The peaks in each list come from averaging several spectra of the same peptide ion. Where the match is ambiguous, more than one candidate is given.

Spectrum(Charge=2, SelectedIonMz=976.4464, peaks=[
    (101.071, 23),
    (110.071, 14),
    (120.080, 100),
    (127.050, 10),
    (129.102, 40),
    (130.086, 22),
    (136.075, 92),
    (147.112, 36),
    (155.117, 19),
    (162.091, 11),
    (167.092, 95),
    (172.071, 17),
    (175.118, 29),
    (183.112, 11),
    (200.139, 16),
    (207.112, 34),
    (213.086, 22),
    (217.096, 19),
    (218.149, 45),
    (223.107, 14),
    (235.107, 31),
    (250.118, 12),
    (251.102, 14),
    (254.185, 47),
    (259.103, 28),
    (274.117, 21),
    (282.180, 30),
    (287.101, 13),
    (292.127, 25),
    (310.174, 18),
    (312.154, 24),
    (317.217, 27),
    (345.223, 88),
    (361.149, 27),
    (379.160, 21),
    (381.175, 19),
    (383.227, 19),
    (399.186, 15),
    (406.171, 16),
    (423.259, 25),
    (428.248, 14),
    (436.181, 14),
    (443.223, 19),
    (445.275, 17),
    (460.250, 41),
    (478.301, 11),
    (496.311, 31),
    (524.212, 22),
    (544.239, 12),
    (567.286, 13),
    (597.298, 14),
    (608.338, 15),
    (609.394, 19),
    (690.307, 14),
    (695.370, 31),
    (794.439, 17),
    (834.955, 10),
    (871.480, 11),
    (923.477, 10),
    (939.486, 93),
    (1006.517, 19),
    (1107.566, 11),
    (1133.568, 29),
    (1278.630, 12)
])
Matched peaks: y1 +K (147.112) | y2 +A (218.149) | y3 +V (317.217) | y4 +Q (445.275) | y5 +Y (608.338) | y6 +S (695.370) | y7 +V (794.439) | y8 +E (923.477) | b2 +FS (235.107) | b3 +G (292.127) | b4 +N (406.171) | y1-H2O (129.102) | y1-NH3 (130.086) | y2-H2O (200.139) | y4-NH3 (428.248) | y9-H2O (1006.517) | b2-H2O (217.096) | b3-H2O (274.117) | a2 (207.112) | internal-SGN (259.103) | internal-SYQ-H2O (361.149) | internal-SYQ (379.160) | imm(Q) (101.071) | imm(F) (120.080) | imm(Y) (136.075)
Plausible peptides:
  FSGNYGNM[Carbamidomethyl]TEVSYQVAK, 99%
PTMs: carbamidomethylation on M8
Chemical formula: C85H126N22O29S
Explained intensity: 44%
Bond coverage: 11 of 16
Protein: Protein YdgH (ydgH, P76177)
Position in protein: 267-283

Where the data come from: The biological material was derived from Escherichia coli. Fragmented using HCD.